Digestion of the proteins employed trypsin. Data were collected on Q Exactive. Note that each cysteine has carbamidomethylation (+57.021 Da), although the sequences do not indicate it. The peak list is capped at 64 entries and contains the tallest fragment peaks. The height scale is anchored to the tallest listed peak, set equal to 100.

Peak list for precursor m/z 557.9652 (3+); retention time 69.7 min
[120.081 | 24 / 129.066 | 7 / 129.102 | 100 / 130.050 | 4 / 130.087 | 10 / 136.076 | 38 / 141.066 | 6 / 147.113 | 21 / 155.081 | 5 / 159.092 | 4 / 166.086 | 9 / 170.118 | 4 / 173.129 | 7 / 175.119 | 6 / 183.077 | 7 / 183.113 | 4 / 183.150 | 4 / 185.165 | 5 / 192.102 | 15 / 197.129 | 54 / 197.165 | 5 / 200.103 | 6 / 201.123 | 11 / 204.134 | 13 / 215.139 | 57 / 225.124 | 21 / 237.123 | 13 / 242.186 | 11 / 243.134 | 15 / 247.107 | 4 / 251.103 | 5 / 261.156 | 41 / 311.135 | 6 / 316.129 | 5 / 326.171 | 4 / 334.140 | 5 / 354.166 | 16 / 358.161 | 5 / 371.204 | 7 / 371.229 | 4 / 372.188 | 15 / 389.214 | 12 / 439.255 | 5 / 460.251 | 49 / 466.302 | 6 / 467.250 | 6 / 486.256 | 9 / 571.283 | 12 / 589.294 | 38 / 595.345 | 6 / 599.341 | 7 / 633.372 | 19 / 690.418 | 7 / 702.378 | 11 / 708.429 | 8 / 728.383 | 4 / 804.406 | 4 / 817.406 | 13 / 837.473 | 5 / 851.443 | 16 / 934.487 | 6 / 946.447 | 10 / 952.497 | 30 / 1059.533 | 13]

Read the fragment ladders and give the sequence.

The precursor has m/z 557.9652 and charge 3+, which gives a neutral mass of 1670.874 Da.

We read the y series from the C-terminus, starting from water plus a proton (19.018):
y1 147.113: +128.095 = K
y2 204.134: +57.021 = G
y3 261.156: +57.022 = G
y4 389.214: +128.058 = Q
y5 460.251: +71.037 = A
y6 589.294: +129.043 = E
y7 702.378: +113.084 = L/I
y8 817.406: +115.028 = D
y9 946.447: +129.041 = E
y10 1059.533: +113.086 = L/I
Step from the last y ion to MH+: 612.35 = an unassigned stretch

From these steps alone: [612.35]LEDLEAQGGK. L = Leu or Ile.

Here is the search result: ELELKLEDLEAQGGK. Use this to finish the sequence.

612.35 = ELELK (calculated 612.348)
Calculated mass 1670.873 Da; observed 1670.874 Da.

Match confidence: very high
Peak labels:
147.113	y1
204.134	y2
261.156	y3
389.214	y4
460.251	y5
589.294	y6
702.378	y7
817.406	y8
946.447	y9
1059.533	y10
243.134	b2
129.102	y1-H2O
130.087	y1-NH3
371.204	y4-H2O
372.188	y4-NH3
571.283	y6-H2O
225.124	b2-H2O
354.166	b3-H2O
467.250	b4-H2O
595.345	b5-H2O
708.429	b6-H2O
837.473	b7-H2O
952.497	b8-H2O
215.139	a2
200.103	int(AQ)
242.186	int(LK)
358.161	int(LED)
371.229	int(ELK)
486.256	int(KLED)